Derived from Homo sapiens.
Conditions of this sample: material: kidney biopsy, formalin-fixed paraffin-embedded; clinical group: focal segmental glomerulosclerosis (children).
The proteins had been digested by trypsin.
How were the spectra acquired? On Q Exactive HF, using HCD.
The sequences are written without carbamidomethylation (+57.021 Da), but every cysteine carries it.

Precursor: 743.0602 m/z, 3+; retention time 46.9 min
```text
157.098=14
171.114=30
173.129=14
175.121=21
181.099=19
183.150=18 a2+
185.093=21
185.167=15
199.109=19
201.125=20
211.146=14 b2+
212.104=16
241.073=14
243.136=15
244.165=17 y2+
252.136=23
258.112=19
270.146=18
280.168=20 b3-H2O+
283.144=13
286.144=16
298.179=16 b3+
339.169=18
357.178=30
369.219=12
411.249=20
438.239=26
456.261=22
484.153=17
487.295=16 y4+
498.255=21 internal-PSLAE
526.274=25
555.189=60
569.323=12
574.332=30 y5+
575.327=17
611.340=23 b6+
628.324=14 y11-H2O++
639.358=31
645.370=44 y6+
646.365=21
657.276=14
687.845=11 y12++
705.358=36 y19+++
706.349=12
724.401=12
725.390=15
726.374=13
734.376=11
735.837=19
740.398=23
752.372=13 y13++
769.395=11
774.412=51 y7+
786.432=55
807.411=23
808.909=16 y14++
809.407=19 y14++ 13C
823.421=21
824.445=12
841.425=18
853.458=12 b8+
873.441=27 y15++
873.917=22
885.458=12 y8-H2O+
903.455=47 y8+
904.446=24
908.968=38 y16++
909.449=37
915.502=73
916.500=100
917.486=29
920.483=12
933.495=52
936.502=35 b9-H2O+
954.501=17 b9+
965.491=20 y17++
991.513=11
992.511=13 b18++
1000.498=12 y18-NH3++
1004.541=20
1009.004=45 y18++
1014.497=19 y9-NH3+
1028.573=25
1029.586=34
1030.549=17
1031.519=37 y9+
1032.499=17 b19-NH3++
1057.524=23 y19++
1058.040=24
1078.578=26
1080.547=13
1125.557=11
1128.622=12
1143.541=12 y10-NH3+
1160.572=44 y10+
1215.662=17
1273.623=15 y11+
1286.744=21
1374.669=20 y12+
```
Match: IPSLAELETIEQEEASSRPK
Assignment confidence: 99%
Modifications: none
Chemical formula: C95H159N25O36
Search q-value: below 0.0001
Protein match: Sodium-dependent neutral amino acid transporter B(0)AT1 (SLC6A19, Q695T7)
Location: 15-34
Stretches of unproven order: S17-R18, P19-K20